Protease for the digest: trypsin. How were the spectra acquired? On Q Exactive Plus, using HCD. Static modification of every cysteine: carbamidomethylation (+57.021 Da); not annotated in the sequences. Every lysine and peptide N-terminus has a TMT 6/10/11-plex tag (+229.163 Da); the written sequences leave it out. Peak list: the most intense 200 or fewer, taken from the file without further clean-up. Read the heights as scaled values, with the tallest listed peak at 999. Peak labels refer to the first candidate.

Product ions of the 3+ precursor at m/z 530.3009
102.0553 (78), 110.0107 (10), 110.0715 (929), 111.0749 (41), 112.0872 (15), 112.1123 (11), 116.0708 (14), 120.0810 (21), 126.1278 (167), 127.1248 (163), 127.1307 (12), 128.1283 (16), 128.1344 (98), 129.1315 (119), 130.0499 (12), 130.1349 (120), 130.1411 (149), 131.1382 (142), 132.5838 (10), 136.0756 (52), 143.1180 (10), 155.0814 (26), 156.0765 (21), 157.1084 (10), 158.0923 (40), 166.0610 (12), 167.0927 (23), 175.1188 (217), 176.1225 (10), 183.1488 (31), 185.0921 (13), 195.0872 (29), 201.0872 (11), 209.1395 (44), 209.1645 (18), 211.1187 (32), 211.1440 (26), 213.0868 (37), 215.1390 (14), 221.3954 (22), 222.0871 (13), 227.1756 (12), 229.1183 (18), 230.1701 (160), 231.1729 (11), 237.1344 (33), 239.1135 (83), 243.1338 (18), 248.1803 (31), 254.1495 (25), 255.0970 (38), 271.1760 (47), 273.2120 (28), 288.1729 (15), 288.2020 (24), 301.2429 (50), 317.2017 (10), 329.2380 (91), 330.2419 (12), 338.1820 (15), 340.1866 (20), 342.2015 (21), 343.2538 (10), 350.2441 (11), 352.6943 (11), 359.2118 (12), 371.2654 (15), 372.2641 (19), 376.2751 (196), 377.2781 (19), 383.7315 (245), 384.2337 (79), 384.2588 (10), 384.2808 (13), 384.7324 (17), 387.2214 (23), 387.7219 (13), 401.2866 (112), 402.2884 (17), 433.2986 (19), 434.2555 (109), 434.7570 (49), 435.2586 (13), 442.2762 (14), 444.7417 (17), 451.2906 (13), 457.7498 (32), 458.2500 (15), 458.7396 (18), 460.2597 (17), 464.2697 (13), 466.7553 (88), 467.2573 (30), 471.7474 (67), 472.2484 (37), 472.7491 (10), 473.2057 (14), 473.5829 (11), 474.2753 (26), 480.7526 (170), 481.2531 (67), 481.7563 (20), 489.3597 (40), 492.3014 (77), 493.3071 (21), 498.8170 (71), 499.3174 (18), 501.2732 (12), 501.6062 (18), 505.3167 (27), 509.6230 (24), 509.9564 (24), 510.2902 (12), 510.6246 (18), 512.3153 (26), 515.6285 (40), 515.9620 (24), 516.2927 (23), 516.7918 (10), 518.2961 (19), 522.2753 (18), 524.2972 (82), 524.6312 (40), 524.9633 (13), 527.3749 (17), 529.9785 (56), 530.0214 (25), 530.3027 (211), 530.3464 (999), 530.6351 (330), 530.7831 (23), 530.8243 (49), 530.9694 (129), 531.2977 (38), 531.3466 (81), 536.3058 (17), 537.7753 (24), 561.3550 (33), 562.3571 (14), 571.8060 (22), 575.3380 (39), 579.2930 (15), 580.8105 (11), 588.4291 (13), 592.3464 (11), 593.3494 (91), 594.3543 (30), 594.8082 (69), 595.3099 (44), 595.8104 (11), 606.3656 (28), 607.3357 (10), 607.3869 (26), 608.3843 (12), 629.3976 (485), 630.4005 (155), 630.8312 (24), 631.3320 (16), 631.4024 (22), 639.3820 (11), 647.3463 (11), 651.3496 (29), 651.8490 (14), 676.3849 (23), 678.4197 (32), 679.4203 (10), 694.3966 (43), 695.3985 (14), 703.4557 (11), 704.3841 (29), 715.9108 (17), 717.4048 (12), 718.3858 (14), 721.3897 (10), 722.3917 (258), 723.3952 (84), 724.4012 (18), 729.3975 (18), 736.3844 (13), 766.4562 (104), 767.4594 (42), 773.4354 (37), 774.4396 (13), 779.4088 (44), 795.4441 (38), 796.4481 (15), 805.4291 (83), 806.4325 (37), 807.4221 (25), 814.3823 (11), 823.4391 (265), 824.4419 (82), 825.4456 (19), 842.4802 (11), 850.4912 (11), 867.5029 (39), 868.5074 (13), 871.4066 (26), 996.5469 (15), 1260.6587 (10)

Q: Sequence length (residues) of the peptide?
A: Residues: 11.

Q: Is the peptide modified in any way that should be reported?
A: No, there is none to report.

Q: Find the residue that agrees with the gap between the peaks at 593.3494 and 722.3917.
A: The two peaks differ by 129.0423; this matches glutamate (E), residue mass 129.0426.

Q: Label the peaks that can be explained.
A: 110.07 imm H, 629.40 y5, 530.64 prec+++ isotope, 823.44 b5, 722.39 b4, 383.73 y6++, 175.12 y1, 530.30 prec+++, 480.75 b6++, 126.13 tag reporter, 127.12 tag reporter, 230.17 intact tag, 630.40 y5 isotope, 130.14 tag reporter, 131.14 tag reporter, 530.97 prec+++ 2nd isotope, 130.13 tag reporter, 129.13 tag reporter, 401.29 y3, 434.26 y7++, 766.46 y6, 128.13 tag reporter, 329.24 b1, 593.35 b3, 723.40 b4 isotope, 239.11 internal TH, 805.43 b5-H2O, 824.44 b5 isotope, 524.30 prec-H2O+++, 384.23 y6++ isotope, 102.06 imm E, 492.30 b2, 594.81 b8++, 471.75 b6-H2O++, 481.25 b6++ isotope, 136.08 imm Y, 301.24 a1, 434.76 y7++ isotope, 271.18 y2-NH3, 595.31 b8++ isotope, 209.14 internal HV-CO, 694.40 a4, 767.46 y6 isotope, 111.07 imm H isotope, 158.09 y1-NH3, 524.63 prec-H2O+++ isotope, 867.50 y7, 575.34 b3-H2O, 795.44 a5, 806.43 b5-H2O isotope, 472.25 b6-H2O++ isotope, 237.13 internal HV, 211.12 internal TH-CO, 594.35 b3 isotope, 704.38 b4-H2O, 651.35 b9++, 512.32 y4-H2O, 630.83 y10++, 288.20 y2, 631.40 y5 2nd isotope, 342.20 internal VEL, 493.31 b2 isotope, 481.76 b6++ 2nd isotope, 825.45 b5 2nd isotope, 243.13 internal EL, 229.12 internal VE, 724.40 b4 2nd isotope, 384.73 y6++ 2nd isotope, 402.29 y3 isotope, 631.33 y10++ isotope, 128.13 tag reporter, 796.45 a5 isotope, 112.09 imm R-NH3, 996.55 y8, 338.18 internal THV, 651.85 b9++ isotope, 215.14 internal EL-CO, 695.40 a4 isotope, 524.96 prec-H2O+++ 2nd isotope, 435.26 y7++ 2nd isotope, 868.51 y7 isotope, 127.13 tag reporter, 227.18 internal LL, 330.24 b1 isotope, 231.17 intact tag isotope, 595.81 b8++ 2nd isotope, 384.26 y3-NH3, 176.12 y1 isotope, 157.11 y1-H2O, 1260.66 y10, 472.75 b6-H2O++ 2nd isotope

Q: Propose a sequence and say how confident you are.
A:
1. VYTETHVELLR	99%

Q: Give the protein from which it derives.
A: MerR family transcriptional regulator (DQK91_04750, A0A6P1ZJS8), residues 48 to 58.